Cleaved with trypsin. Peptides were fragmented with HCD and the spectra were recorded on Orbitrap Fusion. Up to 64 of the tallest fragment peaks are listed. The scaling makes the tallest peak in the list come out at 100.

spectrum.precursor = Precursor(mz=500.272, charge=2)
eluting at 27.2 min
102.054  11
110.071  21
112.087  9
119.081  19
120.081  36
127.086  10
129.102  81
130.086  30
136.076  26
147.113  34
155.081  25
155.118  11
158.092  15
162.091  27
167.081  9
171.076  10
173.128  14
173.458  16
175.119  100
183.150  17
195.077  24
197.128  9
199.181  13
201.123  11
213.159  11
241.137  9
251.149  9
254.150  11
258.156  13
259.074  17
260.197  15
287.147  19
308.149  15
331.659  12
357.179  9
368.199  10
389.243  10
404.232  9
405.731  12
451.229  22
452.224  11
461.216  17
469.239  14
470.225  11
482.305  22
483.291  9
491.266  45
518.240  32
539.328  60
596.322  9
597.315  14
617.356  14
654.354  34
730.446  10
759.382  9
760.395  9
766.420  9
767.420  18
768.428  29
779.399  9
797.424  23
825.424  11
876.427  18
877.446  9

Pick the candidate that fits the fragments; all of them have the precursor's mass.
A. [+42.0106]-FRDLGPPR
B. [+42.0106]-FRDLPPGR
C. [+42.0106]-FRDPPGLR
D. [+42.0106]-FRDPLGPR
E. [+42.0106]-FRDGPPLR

E fits best.

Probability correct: 0.85
Marked peaks: 112.087 R-NH3 immonium, 120.081 F immonium, 158.092 y1-NH3, 162.091 a1, 175.119 y1, 308.149 b5^2, 405.731 y7^2, 461.216 b3, 482.305 y4, 491.266 precursor-H2O^2, 518.240 b4, 539.328 y5, 654.354 y6, 797.424 a7, 825.424 b7